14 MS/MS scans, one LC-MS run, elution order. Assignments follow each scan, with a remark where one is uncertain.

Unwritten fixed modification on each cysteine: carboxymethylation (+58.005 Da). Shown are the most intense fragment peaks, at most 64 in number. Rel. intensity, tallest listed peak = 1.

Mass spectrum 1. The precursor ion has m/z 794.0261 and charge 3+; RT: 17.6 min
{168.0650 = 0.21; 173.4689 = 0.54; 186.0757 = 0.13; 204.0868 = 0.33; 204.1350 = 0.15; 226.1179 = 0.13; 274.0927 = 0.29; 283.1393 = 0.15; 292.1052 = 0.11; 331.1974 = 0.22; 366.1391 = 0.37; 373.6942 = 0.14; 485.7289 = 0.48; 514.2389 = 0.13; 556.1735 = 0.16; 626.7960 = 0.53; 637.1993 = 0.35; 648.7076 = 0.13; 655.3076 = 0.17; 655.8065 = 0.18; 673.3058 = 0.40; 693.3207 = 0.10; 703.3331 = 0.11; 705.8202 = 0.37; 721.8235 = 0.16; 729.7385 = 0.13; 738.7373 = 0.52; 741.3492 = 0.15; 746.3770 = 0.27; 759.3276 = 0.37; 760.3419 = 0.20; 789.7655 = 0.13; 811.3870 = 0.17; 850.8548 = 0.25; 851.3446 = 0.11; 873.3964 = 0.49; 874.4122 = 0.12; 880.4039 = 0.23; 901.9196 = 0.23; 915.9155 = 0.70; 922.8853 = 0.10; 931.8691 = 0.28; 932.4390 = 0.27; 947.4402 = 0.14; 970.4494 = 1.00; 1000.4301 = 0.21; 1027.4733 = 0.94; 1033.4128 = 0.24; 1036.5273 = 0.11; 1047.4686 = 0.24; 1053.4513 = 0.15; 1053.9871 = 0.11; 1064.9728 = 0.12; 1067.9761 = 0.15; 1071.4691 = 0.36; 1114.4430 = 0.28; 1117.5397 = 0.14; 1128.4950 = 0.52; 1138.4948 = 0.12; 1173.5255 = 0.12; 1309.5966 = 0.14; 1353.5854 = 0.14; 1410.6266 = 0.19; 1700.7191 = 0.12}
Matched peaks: no ion series assigned
Possible peptides: none found

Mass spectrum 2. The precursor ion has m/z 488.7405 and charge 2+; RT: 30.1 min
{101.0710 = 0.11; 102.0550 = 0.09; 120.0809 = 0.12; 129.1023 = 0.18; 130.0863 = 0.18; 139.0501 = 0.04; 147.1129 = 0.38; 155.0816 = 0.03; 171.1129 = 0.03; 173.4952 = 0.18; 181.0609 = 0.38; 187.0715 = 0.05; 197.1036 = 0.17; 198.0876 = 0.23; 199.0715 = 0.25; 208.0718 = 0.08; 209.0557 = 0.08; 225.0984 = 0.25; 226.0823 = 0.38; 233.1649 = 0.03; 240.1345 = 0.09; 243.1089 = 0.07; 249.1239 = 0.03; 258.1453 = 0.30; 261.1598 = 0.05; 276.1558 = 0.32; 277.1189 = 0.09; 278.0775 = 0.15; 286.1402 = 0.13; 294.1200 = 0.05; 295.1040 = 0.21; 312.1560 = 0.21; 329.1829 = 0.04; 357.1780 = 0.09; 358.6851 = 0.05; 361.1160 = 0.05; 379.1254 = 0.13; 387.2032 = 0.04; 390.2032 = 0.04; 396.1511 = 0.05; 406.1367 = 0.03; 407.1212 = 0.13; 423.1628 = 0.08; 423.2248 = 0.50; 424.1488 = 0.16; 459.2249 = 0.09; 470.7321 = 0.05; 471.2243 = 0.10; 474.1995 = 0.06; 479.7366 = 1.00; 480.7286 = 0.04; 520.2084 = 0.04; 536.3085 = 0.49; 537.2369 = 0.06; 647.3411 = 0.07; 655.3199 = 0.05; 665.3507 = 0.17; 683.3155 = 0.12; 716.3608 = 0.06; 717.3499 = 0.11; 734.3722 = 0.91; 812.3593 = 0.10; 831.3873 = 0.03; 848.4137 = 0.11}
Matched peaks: no ion series assigned
Possible peptides: unidentified

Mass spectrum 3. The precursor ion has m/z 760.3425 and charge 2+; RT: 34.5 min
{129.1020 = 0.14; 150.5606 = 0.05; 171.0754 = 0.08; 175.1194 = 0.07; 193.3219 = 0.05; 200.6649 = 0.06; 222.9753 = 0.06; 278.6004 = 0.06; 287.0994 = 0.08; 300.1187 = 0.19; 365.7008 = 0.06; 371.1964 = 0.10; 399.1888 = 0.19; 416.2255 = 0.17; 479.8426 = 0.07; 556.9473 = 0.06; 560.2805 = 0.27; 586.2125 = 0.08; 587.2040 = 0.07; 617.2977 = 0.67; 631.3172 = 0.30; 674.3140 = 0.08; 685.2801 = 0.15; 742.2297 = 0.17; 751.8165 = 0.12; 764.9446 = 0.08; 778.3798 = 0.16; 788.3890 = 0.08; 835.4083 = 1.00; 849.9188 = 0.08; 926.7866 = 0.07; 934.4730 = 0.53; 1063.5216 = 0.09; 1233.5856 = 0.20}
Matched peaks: no ion series assigned
Possible peptides: unknown

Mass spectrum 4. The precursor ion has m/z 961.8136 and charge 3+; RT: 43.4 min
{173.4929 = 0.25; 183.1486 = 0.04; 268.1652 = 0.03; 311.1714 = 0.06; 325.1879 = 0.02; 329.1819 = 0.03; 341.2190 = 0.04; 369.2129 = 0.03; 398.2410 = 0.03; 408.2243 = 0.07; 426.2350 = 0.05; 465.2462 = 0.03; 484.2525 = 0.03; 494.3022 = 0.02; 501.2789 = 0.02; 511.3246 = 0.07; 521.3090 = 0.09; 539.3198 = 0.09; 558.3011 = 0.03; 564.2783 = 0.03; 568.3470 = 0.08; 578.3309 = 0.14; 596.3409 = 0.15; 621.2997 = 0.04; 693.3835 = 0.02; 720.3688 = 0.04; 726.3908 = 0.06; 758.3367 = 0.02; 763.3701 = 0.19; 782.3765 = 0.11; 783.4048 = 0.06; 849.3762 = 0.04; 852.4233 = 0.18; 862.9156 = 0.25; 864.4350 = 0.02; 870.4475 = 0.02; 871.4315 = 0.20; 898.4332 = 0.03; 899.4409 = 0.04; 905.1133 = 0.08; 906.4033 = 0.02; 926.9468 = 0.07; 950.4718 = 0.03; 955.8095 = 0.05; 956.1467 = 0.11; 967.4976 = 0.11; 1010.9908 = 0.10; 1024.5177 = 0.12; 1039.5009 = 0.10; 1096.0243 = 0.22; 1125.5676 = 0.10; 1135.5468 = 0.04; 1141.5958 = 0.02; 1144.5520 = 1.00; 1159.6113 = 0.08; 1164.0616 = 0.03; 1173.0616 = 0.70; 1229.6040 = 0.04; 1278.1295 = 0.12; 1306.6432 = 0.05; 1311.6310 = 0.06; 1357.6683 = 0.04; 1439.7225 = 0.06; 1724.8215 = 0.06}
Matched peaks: no ion series assigned
Possible peptides: not identified

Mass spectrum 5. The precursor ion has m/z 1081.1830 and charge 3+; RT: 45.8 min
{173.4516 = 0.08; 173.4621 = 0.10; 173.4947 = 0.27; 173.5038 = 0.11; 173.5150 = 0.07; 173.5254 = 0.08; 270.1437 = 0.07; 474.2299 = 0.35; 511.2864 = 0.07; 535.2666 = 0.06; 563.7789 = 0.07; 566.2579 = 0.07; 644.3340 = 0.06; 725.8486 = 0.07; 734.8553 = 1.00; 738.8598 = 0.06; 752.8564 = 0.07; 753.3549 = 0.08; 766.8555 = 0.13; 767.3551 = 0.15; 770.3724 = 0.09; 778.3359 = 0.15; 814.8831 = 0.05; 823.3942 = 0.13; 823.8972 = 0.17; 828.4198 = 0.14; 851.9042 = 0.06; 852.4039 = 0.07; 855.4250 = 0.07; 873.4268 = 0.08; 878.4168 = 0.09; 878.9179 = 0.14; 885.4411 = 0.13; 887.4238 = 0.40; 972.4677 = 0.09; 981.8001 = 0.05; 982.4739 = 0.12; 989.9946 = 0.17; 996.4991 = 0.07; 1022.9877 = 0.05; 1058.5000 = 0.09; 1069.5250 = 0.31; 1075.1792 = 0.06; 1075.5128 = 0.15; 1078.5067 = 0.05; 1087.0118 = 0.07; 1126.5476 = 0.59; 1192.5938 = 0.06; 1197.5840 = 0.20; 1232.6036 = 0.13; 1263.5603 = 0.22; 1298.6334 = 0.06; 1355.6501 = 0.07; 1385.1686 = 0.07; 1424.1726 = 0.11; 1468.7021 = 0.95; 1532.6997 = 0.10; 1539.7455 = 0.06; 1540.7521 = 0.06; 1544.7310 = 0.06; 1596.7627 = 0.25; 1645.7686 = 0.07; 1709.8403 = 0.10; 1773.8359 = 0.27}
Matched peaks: no ion series assigned
Possible peptides: none found

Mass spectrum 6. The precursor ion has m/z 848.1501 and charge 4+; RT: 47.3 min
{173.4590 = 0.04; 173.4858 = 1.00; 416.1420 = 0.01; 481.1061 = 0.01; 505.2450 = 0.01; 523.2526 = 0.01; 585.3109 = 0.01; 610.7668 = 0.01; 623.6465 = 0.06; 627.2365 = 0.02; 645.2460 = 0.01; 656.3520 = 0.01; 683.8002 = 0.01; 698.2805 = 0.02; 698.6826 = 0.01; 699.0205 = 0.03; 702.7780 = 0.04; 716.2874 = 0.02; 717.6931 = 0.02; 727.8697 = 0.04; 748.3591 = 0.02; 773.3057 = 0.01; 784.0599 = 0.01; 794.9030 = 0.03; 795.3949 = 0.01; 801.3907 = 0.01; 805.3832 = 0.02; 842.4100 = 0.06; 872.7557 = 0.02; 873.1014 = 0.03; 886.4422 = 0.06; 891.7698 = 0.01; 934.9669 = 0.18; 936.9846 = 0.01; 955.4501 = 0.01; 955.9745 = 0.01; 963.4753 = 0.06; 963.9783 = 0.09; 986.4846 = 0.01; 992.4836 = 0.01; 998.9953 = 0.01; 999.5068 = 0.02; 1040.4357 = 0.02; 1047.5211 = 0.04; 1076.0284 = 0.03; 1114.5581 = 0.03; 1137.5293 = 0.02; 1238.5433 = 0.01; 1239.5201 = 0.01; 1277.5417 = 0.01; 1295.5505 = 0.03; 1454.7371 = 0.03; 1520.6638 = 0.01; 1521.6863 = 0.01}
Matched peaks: no ion series assigned
Possible peptides: no peptide assigned

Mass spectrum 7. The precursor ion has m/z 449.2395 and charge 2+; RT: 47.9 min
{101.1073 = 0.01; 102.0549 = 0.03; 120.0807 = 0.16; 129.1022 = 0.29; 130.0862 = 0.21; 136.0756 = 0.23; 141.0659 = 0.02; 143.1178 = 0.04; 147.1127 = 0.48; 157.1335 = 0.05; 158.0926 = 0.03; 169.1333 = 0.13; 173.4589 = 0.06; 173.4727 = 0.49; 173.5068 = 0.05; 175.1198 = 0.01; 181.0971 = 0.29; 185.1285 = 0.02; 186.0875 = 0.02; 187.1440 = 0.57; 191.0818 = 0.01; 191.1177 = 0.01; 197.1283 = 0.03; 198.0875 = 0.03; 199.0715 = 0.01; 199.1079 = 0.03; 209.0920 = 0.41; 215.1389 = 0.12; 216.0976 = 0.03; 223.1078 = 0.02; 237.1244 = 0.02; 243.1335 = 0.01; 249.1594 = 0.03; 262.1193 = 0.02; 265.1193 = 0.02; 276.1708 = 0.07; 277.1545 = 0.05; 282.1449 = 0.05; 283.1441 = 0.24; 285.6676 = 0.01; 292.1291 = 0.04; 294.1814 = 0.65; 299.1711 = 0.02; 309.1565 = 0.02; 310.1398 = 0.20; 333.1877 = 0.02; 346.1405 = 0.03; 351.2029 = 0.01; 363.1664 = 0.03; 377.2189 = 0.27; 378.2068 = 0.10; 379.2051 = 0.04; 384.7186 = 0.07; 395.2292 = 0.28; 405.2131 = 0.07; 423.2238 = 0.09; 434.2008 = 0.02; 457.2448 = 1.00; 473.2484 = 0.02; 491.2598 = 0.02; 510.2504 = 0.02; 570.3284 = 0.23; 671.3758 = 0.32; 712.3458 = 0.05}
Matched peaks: no ion series assigned
Possible peptides: no confident match

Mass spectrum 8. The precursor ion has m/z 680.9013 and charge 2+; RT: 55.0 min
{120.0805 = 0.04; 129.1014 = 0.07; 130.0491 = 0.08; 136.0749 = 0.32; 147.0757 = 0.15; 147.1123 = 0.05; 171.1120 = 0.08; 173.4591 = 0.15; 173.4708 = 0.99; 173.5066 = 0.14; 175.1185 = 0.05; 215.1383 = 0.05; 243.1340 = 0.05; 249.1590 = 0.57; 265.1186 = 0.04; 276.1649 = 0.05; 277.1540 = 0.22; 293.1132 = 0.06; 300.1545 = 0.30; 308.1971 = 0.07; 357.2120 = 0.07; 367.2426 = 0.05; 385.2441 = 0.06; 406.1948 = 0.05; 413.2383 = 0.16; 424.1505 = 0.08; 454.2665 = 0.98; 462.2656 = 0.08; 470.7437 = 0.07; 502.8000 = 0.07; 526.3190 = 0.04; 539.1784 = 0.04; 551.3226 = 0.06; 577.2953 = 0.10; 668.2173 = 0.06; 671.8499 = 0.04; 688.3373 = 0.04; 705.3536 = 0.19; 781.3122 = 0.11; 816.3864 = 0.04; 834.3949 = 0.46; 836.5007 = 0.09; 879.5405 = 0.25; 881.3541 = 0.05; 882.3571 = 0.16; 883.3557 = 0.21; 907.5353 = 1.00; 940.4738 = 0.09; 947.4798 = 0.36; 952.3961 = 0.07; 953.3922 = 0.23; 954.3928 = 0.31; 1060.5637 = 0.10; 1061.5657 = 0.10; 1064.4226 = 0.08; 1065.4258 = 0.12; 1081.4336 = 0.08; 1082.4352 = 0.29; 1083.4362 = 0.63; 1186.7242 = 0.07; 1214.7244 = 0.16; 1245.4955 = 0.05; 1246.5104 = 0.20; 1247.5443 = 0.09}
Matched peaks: no ion series assigned
Possible peptides: no peptide assigned

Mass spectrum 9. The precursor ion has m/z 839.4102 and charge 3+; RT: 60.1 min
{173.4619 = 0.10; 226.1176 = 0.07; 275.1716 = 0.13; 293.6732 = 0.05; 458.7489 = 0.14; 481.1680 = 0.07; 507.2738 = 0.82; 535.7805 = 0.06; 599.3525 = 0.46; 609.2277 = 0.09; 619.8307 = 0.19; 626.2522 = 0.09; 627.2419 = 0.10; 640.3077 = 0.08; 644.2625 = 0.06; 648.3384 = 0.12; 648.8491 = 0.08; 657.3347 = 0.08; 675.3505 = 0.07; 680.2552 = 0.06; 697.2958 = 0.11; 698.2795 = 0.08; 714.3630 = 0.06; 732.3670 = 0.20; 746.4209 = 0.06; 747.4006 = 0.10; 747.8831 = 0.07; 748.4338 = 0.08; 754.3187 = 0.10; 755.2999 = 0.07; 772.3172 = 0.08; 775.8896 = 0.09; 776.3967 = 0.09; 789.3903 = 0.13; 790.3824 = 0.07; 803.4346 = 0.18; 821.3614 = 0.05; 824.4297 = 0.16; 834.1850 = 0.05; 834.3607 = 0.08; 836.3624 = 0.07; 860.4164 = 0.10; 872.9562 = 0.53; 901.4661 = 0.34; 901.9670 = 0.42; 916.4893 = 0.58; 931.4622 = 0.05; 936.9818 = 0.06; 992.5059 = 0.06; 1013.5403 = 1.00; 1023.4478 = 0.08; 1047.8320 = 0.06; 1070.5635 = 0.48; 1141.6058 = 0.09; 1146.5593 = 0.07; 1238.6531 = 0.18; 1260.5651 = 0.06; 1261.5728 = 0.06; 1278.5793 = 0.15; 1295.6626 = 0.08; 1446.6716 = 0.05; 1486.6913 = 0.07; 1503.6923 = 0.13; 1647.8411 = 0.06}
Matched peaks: no ion series assigned
Possible peptides: unassigned

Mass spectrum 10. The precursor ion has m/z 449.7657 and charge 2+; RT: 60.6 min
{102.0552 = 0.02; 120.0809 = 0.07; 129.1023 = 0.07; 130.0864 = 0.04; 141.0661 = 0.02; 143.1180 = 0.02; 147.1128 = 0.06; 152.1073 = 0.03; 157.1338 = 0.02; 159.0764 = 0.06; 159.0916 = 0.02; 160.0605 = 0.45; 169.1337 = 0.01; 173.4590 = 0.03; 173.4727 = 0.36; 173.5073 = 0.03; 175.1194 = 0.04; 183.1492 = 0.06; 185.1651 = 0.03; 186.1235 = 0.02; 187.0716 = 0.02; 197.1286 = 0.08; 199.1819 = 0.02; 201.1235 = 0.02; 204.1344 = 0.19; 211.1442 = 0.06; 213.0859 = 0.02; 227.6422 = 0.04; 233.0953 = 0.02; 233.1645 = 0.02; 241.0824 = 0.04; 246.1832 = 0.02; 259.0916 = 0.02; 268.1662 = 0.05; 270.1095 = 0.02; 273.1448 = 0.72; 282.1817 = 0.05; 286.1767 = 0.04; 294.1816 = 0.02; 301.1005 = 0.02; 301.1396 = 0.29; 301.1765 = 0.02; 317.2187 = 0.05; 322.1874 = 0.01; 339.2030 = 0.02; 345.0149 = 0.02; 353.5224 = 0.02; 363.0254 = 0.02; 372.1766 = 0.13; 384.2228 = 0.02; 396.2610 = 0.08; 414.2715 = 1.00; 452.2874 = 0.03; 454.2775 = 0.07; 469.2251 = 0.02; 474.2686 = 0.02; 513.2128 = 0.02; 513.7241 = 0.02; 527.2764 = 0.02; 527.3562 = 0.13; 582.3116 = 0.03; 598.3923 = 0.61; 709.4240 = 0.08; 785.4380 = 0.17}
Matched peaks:
y(1) +K: 147.1128
y(2) +G: 204.1344
y(3) +L: 317.2187
y(7): 785.4380
b(2) +IP: 211.1442
b(4) +EE: 469.2251
b(5) +I: 582.3116
y(1)-H2O: 129.1023
y(1)-NH3: 130.0864
y(2)-H2O: 186.1235
y(7)-H2O(2+): 384.2228
a(2): 183.1492
imm(E): 102.0552
Possible peptides:
1) IPEEILGK, probability 85%
Modified residues: none | Error: -0.3 ppm | Share of listed intensity explained: 14% | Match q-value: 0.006

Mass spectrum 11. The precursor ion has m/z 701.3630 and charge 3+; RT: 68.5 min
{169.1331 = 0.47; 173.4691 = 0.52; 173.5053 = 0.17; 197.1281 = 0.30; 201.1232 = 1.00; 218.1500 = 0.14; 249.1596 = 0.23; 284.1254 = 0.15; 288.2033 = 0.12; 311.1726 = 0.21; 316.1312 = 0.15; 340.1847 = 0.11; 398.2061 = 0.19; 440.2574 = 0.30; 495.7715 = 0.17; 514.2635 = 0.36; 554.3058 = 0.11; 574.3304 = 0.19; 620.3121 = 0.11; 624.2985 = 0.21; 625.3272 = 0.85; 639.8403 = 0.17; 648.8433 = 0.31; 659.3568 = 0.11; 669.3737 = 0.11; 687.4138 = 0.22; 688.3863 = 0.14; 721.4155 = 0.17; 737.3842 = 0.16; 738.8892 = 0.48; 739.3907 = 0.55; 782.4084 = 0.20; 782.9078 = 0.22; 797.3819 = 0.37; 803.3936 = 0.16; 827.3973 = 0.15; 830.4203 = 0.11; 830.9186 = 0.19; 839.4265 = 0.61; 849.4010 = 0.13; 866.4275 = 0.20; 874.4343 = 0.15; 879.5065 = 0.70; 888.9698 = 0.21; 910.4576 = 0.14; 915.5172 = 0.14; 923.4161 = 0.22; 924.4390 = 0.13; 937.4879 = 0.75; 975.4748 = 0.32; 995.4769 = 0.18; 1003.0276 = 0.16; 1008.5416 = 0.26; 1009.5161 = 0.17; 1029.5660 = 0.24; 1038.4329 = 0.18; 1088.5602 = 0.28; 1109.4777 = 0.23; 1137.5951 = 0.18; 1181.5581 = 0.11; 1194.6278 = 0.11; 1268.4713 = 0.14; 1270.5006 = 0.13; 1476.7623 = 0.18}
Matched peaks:
y(2) +AK: 218.1500
y(6): 669.3737
y(8) +PL: 879.5065
y(8)(2+): 440.2574
y(9) +E: 1008.5416
y(10) +E: 1137.5951
y(13) +PEL: 1476.7623
y(13)(2+): 738.8892
y(14)(2+) +S: 782.4084
y(15)(2+) +N: 839.4265
y(16)(2+) +V: 888.9698
y(17)(2+) +P: 937.4879
y(17)(3+): 625.3272
y(9)-H2O(2+): 495.7715
y(15)-H2O(2+): 830.4203
y(15)-NH3(2+): 830.9186
a(2): 201.1232
int(PVN): 311.1726
int(PEL): 340.1847
int(PVNS): 398.2061
int(PVNSPE): 624.2985
y(13)(2+) isotope: 739.3907
y(14)(2+) isotope: 782.9078
Possible peptides:
1) DIPVNSPELEEPLNHSIAK, probability 99%
Modified residues: none | Error: -0.9 ppm | Share of listed intensity explained: 49% | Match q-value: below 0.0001

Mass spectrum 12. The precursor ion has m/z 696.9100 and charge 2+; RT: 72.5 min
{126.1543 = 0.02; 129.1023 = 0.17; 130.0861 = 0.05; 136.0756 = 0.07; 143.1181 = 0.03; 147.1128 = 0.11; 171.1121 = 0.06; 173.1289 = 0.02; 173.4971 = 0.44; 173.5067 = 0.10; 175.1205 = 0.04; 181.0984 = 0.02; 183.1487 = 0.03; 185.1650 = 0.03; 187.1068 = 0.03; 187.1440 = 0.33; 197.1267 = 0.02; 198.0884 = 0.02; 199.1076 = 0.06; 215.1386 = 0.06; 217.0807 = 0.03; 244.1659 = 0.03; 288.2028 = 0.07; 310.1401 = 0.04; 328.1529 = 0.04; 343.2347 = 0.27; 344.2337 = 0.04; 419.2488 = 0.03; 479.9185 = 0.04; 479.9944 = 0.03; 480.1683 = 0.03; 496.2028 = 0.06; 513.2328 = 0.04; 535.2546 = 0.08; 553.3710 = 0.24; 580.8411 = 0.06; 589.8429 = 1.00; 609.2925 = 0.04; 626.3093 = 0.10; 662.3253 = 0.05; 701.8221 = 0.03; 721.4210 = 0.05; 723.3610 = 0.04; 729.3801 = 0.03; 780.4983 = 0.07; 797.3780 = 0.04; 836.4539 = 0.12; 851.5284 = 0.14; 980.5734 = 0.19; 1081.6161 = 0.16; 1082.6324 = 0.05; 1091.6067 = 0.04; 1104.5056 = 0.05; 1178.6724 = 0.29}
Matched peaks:
y(1) +K: 147.1128
y(3) +PV: 343.2347
y(5) +PI: 553.3710
y(7) +NI: 780.4983
y(8) +A: 851.5284
y(9) +E: 980.5734
y(10) +T: 1081.6161
y(11) +P: 1178.6724
y(11)(2+): 589.8429
b(2) +TI: 215.1386
y(1)-H2O: 129.1023
y(1)-NH3: 130.0861
y(11)-H2O(2+): 580.8411
b(2)-H2O: 197.1267
a(2): 187.1440
int(PT-CO): 171.1121
int(PT-H2O): 181.0984
int(PT): 199.1076
int(PTE-H2O): 310.1401
int(PTE): 328.1529
int(PTEAN): 513.2328
int(PTEANI): 626.3093
Possible peptides:
1) TIPTEANIPIPVK, probability 99%
Modified residues: none | Error: +2.2 ppm | Share of listed intensity explained: 66% | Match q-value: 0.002

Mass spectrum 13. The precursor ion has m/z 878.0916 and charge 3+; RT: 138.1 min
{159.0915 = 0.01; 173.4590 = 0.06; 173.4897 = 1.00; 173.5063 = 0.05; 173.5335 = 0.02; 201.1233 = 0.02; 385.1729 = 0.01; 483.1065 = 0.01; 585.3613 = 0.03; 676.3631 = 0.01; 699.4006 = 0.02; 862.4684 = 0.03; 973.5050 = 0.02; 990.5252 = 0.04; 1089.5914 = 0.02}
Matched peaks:
y(5): 585.3613
y(6) +N: 699.4006
y(7) +Y: 862.4684
y(8) +Q: 990.5252
y(9) +V: 1089.5914
y(8)-NH3: 973.5050
a(2): 201.1233
imm(W): 159.0915
Possible peptides:
1) DLPTADLMQEWGDAVQYNPDIIK, probability 60%

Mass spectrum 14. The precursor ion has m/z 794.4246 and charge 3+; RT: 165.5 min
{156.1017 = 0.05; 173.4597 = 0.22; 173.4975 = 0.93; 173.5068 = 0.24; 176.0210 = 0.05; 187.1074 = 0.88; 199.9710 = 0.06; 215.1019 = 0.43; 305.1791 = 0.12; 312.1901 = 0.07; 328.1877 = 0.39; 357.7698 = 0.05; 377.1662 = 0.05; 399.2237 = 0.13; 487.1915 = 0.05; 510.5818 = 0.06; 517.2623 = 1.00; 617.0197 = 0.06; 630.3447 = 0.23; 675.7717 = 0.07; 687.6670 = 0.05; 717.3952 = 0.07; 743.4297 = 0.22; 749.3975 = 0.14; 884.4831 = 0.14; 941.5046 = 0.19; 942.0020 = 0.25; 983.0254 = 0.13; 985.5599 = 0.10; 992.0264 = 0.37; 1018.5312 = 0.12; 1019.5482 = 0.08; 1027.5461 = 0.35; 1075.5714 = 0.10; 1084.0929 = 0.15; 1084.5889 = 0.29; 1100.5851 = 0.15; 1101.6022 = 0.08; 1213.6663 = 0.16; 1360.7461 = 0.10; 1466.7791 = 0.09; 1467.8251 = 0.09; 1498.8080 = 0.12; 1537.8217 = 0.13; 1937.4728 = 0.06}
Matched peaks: no ion series assigned
Possible peptides: none found

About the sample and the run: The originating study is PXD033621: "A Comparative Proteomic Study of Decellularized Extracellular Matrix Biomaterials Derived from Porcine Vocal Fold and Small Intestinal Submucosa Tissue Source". The biological material was derived from Sus scrofa. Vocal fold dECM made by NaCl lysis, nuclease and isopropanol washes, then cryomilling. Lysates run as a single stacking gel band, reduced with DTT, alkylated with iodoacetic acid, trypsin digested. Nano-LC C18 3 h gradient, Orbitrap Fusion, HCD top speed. Conditions of this sample: material: vocal fold; treatment: native (not decellularized). Peptides were produced with trypsin as the protease. Spectra were acquired on Orbitrap Fusion.